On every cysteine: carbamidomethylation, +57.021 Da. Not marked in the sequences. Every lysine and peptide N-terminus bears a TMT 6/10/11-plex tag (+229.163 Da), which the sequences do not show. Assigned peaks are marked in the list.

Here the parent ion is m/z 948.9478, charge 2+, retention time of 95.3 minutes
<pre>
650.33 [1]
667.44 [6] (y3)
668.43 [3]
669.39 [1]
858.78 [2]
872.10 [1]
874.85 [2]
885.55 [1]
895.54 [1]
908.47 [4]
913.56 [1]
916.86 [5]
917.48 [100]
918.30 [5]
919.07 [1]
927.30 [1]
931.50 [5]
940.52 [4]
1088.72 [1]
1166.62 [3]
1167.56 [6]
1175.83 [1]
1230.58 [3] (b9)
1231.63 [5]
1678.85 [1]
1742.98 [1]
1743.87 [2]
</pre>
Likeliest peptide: GECM[Oxidation]STGFDQYK
Estimated confidence: possible, 60%

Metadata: The sample comes from Mus musculus. Sample details: strain: NIH3T3; material: cell lysate; extract: biotinylated 20(S)-hydroxycholesterol probe pulldown; method: TMT10plex labelling, real-time search. The protease used was trypsin. Fragmentation mode: CID. Fragments were measured at unit resolution, so match them within 0.5 m/z.